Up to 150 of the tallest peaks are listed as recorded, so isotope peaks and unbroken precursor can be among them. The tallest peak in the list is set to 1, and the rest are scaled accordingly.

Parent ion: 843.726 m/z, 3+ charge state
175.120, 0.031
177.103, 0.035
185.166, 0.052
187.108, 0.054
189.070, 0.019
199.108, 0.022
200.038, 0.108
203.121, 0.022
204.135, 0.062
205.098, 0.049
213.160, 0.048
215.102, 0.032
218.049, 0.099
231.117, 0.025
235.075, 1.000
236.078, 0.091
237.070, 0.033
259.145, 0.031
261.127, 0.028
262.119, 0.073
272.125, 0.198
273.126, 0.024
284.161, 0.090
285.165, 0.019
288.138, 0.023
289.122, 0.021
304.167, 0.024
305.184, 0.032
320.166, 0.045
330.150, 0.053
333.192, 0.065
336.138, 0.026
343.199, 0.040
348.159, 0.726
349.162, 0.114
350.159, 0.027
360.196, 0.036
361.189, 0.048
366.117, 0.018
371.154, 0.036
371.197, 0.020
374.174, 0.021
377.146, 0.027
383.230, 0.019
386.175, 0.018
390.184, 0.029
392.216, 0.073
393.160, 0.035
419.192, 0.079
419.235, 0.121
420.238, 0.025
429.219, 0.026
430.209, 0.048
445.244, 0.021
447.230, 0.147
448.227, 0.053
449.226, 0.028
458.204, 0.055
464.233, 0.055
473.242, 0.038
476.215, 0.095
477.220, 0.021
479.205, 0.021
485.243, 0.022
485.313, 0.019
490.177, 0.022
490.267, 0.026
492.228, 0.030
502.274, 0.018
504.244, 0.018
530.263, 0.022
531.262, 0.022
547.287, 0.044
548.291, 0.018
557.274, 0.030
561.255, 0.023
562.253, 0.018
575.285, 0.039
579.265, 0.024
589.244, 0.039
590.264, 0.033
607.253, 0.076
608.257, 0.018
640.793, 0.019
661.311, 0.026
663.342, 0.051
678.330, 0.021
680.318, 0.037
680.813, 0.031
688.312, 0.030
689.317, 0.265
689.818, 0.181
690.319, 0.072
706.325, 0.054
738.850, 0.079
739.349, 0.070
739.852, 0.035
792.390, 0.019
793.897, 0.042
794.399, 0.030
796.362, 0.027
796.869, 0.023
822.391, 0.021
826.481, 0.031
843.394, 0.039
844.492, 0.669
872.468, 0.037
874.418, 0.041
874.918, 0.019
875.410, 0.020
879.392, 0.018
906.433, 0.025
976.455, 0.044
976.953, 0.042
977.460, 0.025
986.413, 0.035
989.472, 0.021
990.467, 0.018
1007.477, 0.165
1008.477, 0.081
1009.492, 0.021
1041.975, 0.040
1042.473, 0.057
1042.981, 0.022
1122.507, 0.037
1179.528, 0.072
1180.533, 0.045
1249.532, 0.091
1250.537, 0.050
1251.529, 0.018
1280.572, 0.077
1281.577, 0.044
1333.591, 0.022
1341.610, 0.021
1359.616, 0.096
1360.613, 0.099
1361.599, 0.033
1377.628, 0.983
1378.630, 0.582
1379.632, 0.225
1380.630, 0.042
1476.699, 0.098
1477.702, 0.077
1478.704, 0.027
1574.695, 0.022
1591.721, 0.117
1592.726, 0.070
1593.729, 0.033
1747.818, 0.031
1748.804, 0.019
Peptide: SM[Oxidation]LVMGFGVDVPTGDTNERDSTGK, probability 99%
Modified residues: oxidation on M2
Calculated monoisotopic mass: 2528.1523 Da
Share of listed intensity explained: 73%
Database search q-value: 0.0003
Protein's organism: Nitrospira moscoviensis
Fragment ions: 204.135 y2 +GK; 305.184 y3 +T; 392.216 y4 +S; 663.342 y6 +RD; 792.390 y7 +E; 906.433 y8 +N; 1007.477 y9 +T; 504.244 y9^2+; 1122.507 y10 +D; 1179.528 y11 +G; 590.264 y11^2+; 1280.572 y12 +T; 640.793 y12^2+; 1377.628 y13 +P; 689.317 y13^2+; 1476.699 y14 +V; 738.850 y14^2+; 1591.721 y15 +D; 796.362 y15^2+; 1747.818 y17 +GV; 874.418 y17^2+; 976.455 y19^2+ +GF; 1041.975 y20^2+ +M; 235.075 b2 +SM[Oxidation]; 348.159 b3 +L; 447.230 b4 +V; 187.108 y2-NH3; 989.472 y9-H2O; 1359.616 y13-H2O; 1360.613 y13-NH3; 680.318 y13-H2O^2+; 1574.695 y15-NH3; 284.161 b3-CH4SO; 330.150 b3-H2O; 383.230 b4-CH4SO; 429.219 b4-H2O; 320.166 a3; 419.235 a4; 822.391 precursor-CH4SO^3+; 177.103 int(GF-CO); 185.166 int(LV-CO); 189.070 int(MG); 199.108 int(PT); 203.121 int(VM-CO); 205.098 int(GF); 213.160 int(LV); 215.102 int(VD); 231.117 int(VM); 261.127 int(M[Oxidation]L); 262.119 int(GFG); 272.125 int(GVD); 288.138 int(VMG); 304.167 int(FGV); 336.138 int(MGF); 360.196 int(M[Oxidation]LV); 361.189 int(GFGV); 393.160 int(MGFG); 419.192 int(FGVD); 236.078 b2 isotope; 273.126 int(GVD) isotope; 285.165 b3-CH4SO isotope; 349.162 b3 isotope; 420.238 a4 isotope; 680.813 y13-H2O^2+ isotope; 689.818 y13^2+ isotope; 690.319 y13^2+ 2nd isotope; 739.349 y14^2+ isotope; 739.852 y14^2+ 2nd isotope; 796.869 y15^2+ isotope; 874.918 y17^2+ isotope; 976.953 y19^2+ isotope; 977.460 y19^2+ 2nd isotope; 990.467 y9-H2O isotope; 1008.477 y9 isotope; 1042.473 y20^2+ isotope; 1042.981 y20^2+ 2nd isotope; 1180.533 y11 isotope; 1281.577 y12 isotope; 1378.630 y13 isotope; 1379.632 y13 2nd isotope; 1380.630 y13 3rd isotope; 1477.702 y14 isotope; 1478.704 y14 2nd isotope; 1592.726 y15 isotope; 1593.729 y15 2nd isotope

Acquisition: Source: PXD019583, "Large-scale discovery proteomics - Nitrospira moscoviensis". Source species: Nitrospira moscoviensis. The proteins underwent trypsin digestion. Note that the instrument was Q Exactive.